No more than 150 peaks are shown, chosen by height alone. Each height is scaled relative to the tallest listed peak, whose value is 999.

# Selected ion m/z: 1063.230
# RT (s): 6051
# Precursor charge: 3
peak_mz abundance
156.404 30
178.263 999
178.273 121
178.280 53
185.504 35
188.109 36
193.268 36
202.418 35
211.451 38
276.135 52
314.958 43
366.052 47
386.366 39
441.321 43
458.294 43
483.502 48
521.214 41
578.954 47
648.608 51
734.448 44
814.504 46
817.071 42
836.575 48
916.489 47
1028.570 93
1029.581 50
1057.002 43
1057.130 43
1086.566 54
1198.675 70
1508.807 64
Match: FQSVPAQPGQTSPLLQYFGILLDQGQLNK
Confidence: 0.60
Lower-ranked matches: -
Precursor neutral mass: 3186.668 Da
Interpreted peaks:
1028.57,y9
1198.68,y11
1508.81,y13
276.14,b2
1029.58,y9 isotope

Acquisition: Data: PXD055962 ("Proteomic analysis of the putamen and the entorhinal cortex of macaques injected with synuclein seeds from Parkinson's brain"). The sample: organism: Papio (baboon). Digest: trypsin. Instrument used: Orbitrap Fusion Lumos. Fragmentation used: HCD.